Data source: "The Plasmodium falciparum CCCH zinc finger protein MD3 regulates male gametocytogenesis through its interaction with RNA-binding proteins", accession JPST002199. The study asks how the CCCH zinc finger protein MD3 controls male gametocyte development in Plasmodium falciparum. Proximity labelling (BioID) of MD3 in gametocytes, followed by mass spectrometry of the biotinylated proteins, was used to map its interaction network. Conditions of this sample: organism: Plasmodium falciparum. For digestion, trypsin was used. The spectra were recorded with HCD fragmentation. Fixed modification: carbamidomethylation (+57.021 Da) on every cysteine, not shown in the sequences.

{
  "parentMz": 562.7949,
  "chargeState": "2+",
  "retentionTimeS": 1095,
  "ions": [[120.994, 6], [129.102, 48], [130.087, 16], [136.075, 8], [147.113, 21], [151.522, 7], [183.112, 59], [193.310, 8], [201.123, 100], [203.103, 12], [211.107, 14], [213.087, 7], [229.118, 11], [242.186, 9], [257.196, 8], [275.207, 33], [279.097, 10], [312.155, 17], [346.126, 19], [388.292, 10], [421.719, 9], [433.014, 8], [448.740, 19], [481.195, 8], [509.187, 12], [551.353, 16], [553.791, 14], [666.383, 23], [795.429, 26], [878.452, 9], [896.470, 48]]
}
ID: EVTEDYIKK
Confidence: 0.99
Competing matches: nothing close
Molecular formula: C50H81N11O18; Matched intensity: 80%; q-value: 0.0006; Order not shown by the fragments: E1-V2
Interpreted peaks:
y1-H2O 129.102
y1-NH3 130.087
Imm-Y 136.075
y1 147.113
a2 201.123
b2-H2O 211.107
b2 229.118
int IK 242.186
y2-H2O 257.196
y2 275.207
int DY 279.097
b3-H2O 312.155
int TED 346.126
y3 388.292
y7++ 448.740
int TEDY 509.187
y4 551.353
parent-H2O++ 553.791
y5 666.383
y6 795.429
y7-H2O 878.452
y7 896.470